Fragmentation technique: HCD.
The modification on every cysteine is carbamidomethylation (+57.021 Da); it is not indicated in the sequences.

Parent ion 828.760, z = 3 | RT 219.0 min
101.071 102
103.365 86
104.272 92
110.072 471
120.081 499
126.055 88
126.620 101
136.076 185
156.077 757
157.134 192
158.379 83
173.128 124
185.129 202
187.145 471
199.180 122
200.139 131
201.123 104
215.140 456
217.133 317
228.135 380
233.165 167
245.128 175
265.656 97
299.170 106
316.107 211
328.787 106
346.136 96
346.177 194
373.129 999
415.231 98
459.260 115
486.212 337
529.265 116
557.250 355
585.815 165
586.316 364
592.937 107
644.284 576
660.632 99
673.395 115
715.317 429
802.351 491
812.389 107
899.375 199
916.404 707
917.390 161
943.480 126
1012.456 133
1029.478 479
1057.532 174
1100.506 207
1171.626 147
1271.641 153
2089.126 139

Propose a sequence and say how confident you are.
LTPFTIQENLNLALNSASAIGCH (almost certain, 99%)

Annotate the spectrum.
101.071 immonium Q, 110.072 immonium H, 120.081 immonium F, 156.077 y1, 157.134 internal-LA-CO, 185.129 internal-LA, 187.145 a2, 200.139 internal-NL-CO, 215.140 b2, 217.133 internal-PF-CO, 228.135 internal-NL, 245.128 internal-PF, 299.170 internal-NLA, 316.107 y2, 346.177 internal-TPF, 373.129 y3, 459.260 b4, 486.212 y4, 557.250 y5, 644.284 y6, 673.395 b6, 715.317 y7, 802.351 y8, 899.375 y9-NH3, 916.404 y9, 1012.456 y10-NH3, 1029.478 y10, 1100.506 y11

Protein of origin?
Plastin-2 (LCP1, P13796), residues 185 to 207.

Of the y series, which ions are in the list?
y1, y2, y3, y4, y5, y6, y7, y8, y9, y10 and y11.

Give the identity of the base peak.
m/z 373.129 is due to y3, that is, the last 3 residues (GCH), charge 1+.